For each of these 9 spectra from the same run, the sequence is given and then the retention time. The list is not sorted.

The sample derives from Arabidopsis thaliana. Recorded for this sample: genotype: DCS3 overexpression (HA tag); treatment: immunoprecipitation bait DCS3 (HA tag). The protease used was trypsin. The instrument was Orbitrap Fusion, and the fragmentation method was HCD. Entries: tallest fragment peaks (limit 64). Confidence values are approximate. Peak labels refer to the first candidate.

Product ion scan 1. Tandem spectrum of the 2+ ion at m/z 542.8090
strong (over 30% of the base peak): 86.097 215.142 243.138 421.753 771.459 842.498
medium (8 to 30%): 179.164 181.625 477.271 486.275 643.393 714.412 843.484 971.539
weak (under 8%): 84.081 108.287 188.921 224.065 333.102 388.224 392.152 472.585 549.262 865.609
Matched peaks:
  388.224 y(4)
  643.393 y(6) +VR
  771.459 y(8) +GA
  842.498 y(9) +A
  421.753 y(9)++
  971.539 y(10) +E
  486.275 y(10)++
  243.138 b(2) +LE
  477.271 y(10)-H2O++
  215.142 a(2)
  84.081 imm(K-NH3)
  86.097 imm(L/I)
Candidate: LEAGAVRPGSK - 0.99
Retention time: 18.0 min

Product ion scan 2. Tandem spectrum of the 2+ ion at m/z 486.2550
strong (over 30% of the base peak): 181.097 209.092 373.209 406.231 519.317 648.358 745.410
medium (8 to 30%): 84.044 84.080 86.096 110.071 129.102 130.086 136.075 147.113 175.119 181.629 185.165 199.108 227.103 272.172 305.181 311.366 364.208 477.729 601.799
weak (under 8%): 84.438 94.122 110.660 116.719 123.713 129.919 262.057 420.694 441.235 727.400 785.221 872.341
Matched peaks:
  147.113 y(1) +K
  305.181 y(3) +GT
  406.231 y(4) +T
  519.317 y(5) +L
  648.358 y(6) +E
  745.410 y(7) +P
  373.209 y(7)++
  227.103 b(2) +EP
  129.102 y(1)-H2O
  130.086 y(1)-NH3
  727.400 y(7)-H2O
  364.208 y(7)-H2O++
  209.092 b(2)-H2O
  199.108 a(2)
  441.235 PELT internal
  84.044 imm(E-H2O)
  84.080 imm(K-NH3)
  86.096 imm(L/I)
Candidate: EPPELTGTK - 0.99
Retention time: 24.6 min

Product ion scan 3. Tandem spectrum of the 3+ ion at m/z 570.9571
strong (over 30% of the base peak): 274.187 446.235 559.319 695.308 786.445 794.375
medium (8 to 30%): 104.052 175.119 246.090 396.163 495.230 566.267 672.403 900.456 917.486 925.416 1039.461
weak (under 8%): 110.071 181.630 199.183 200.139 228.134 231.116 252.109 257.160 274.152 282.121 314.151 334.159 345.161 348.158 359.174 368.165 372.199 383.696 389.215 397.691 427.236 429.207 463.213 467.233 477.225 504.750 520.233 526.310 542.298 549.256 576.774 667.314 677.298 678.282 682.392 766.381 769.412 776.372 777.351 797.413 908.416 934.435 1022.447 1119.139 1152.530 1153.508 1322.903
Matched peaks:
  175.119 y(1) +R
  274.187 y(2) +V
  389.215 y(3) +D
  446.235 y(4) +G
  559.319 y(5) +I
  672.403 y(6) +L
  786.445 y(7) +N
  917.486 y(8) +M
  282.121 b(3) +SGH
  396.163 b(4) +N
  495.230 b(5) +V
  566.267 b(6) +A
  695.308 b(7) +E
  348.158 b(7)++
  794.375 b(8) +V
  397.691 b(8)++
  925.416 b(9) +M
  463.213 b(9)++
  1039.461 b(10) +N
  520.233 b(10)++
  576.774 b(11)++ +L
  257.160 y(2)-NH3
  429.207 y(4)-NH3
  542.298 y(5)-NH3
  769.412 y(7)-NH3
  900.456 y(8)-NH3
  677.298 b(7)-H2O
  678.282 b(7)-NH3
  776.372 b(8)-H2O
  777.351 b(8)-NH3
  368.165 a(4)
  467.233 a(5)
  667.314 a(7)
  766.381 a(8)
  200.139 NL-CO internal
  228.134 NL internal
  231.116 VM internal
  246.090 MN internal
  252.109 HN internal
  345.161 VMN internal
  359.174 MNL internal
  104.052 imm(M)
  110.071 imm(H)
Candidate: SGHNVAEVMNLIGDVR - 0.99
Retention time: 91.9 min

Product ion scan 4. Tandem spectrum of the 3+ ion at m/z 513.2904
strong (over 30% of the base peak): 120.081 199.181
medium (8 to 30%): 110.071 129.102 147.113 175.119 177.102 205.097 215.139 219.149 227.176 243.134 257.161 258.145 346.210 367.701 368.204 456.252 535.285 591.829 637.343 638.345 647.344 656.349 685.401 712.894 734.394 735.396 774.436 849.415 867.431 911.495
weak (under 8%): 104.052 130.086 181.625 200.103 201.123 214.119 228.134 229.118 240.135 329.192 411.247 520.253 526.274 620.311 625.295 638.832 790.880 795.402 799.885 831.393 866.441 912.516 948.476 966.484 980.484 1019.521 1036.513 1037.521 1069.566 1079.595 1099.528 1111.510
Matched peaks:
  147.113 y(1) +K
  346.210 y(3) +AQ
  774.436 y(7)
  911.495 y(8) +H
  456.252 y(8)++
  1069.566 y(10) +GT
  535.285 y(10)++
  591.829 y(11)++ +L
  656.349 y(12)++ +E
  712.894 y(13)++ +I
  227.176 b(2) +II
  129.102 y(1)-H2O
  130.086 y(1)-NH3
  257.161 y(2)-H2O
  258.145 y(2)-NH3
  647.344 y(12)-H2O++
  199.181 a(2)
  110.071 imm(H)
Candidate: IIELGTHSELVAQK - 0.99
Retention time: 56.1 min

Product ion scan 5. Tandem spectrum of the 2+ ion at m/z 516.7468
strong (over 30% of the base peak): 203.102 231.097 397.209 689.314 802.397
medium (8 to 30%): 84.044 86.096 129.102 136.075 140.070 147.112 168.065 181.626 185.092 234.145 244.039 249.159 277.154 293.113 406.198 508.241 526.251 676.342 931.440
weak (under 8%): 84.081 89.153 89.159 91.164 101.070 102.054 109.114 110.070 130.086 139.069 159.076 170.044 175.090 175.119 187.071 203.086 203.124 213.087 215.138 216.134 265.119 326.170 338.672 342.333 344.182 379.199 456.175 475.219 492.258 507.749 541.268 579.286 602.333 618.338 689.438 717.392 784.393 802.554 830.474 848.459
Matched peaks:
  147.112 y(1) +K
  234.145 y(2) +S
  397.209 y(3) +Y
  526.251 y(4) +E
  689.314 y(5) +Y
  802.397 y(6) +L
  931.440 y(7) +E
  231.097 b(2) +TE
  344.182 b(3) +L
  129.102 y(1)-H2O
  130.086 y(1)-NH3
  216.134 y(2)-H2O
  379.199 y(3)-H2O
  508.241 y(4)-H2O
  784.393 y(6)-H2O
  213.087 b(2)-H2O
  326.170 b(3)-H2O
  203.102 a(2)
  249.159 LY-CO internal
  265.119 YE-CO internal
  277.154 LY internal
  293.113 YE internal
  406.198 ELY internal
  456.175 YEY internal
  84.044 imm(E-H2O)
  84.081 imm(K-NH3)
  86.096 imm(L/I)
  102.054 imm(E)
  136.075 imm(Y)
Candidate: TELYEYSK - 0.99
Retention time: 34.5 min

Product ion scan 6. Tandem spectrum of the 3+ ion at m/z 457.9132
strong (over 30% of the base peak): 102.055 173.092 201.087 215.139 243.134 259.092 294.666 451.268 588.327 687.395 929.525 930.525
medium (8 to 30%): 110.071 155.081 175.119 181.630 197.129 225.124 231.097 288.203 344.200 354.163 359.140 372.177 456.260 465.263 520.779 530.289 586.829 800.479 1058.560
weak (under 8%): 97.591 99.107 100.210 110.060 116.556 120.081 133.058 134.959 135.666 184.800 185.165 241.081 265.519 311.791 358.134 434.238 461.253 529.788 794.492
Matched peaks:
  175.119 y(1) +R
  288.203 y(2) +L
  451.268 y(3) +Y
  588.327 y(4) +H
  294.666 y(4)++
  687.395 y(5) +V
  344.200 y(5)++
  800.479 y(6) +I
  929.525 y(7) +E
  465.263 y(7)++
  1058.560 y(8) +E
  529.788 y(8)++
  201.087 b(2) +AE
  434.238 y(3)-NH3
  456.260 y(7)-H2O++
  520.779 y(8)-H2O++
  173.092 a(2)
  215.139 EL-CO internal
  225.124 EL-H2O internal
  231.097 EE-CO internal
  241.081 EE-H2O internal
  243.134 EL internal
  259.092 EE internal
  354.163 ELE-H2O internal
  372.177 ELE internal
  102.055 imm(E)
  110.071 imm(H)
  930.525 y(7) M+1
Candidate: AELEEIVHYLR - 0.99
Retention time: 88.9 min

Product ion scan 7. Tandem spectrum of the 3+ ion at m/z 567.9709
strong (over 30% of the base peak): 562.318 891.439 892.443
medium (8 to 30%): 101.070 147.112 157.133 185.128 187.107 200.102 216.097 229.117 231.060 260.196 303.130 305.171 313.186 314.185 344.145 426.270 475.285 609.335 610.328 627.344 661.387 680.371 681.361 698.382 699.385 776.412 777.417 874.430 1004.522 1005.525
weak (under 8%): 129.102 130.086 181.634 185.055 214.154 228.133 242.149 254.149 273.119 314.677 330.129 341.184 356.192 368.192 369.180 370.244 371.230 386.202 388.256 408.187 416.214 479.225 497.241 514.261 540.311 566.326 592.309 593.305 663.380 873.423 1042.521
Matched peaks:
  147.112 y(1) +K
  260.196 y(2) +L
  388.256 y(3) +Q
  475.285 y(4) +S
  562.318 y(5) +S
  661.387 y(6) +V
  776.412 y(7) +D
  891.439 y(8) +D
  1004.522 y(9) +I
  185.128 b(2) +IA
  313.186 b(3) +Q
  426.270 b(4) +L
  540.311 b(5) +N
  627.344 b(6) +S
  698.382 b(7) +A
  129.102 y(1)-H2O
  130.086 y(1)-NH3
  370.244 y(3)-H2O
  371.230 y(3)-NH3
  873.423 y(8)-H2O
  609.335 b(6)-H2O
  680.371 b(7)-H2O
  681.361 b(7)-NH3
  157.133 a(2)
  187.107 VS internal
  200.102 AQ internal
  214.154 QL-CO internal
  216.097 SQ internal
  228.133 LN internal
  229.117 ID internal
  231.060 DD internal
  242.149 QL internal
  273.119 NSA internal
  303.130 SSQ internal
  330.129 DDV internal
  344.145 IDD internal
  356.192 QLN internal
  386.202 LNSA internal
  416.214 SSQL internal
  101.070 imm(Q)
Candidate: IAQLNSAIDDVSSQLK - 0.99
Retention time: 90.5 min

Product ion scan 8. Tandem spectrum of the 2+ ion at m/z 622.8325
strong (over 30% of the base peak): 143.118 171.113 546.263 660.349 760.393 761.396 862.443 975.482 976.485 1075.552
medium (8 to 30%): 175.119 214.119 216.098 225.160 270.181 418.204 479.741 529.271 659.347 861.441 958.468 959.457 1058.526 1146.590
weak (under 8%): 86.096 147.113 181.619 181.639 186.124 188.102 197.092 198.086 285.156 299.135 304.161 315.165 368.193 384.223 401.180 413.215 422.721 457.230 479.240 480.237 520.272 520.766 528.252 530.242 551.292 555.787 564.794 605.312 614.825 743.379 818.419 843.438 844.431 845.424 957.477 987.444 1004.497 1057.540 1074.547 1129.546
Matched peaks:
  175.119 y(1) +R
  304.161 y(2) +E
  418.204 y(3) +N
  546.263 y(4) +Q
  659.347 y(5) +I
  760.393 y(6) +T
  861.441 y(7) +T
  975.482 y(8) +N
  1074.547 y(9) +V
  171.113 b(2) +VA
  270.181 b(3) +V
  384.223 b(4) +N
  401.180 y(3)-NH3
  528.252 y(4)-H2O
  843.438 y(7)-H2O
  957.477 y(8)-H2O
  479.240 y(8)-H2O++
  529.271 y(9)-NH3++
  143.118 a(2)
  186.124 VN-CO internal
  188.102 NT-CO internal
  198.086 NT-H2O internal
  214.119 VN internal
  216.098 NT internal
  285.156 AVN internal
  315.165 VNT internal
  86.096 imm(L/I)
Candidate: VAVNTTIQNER - 0.99
Retention time: 32.3 min

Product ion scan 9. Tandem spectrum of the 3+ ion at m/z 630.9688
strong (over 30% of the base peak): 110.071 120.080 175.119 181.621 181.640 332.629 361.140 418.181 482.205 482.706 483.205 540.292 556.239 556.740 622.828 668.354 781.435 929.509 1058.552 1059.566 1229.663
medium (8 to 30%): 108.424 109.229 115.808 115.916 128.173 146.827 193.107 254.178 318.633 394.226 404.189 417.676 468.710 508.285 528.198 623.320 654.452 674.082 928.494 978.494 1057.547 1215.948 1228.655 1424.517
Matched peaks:
  175.119 y(1) +R
  540.292 y(4) +FAF
  668.354 y(5) +Q
  781.435 y(6) +L
  928.494 y(7) +F
  1057.547 y(8) +E
  332.629 b(5)++
  361.140 b(6)++ +G
  417.676 b(7)++ +L
  482.205 b(8)++ +E
  110.071 imm(H)
  120.080 imm(F)
Candidate: HMEEHGLEFLQFAFR - 0.99
Retention time: 99.8 min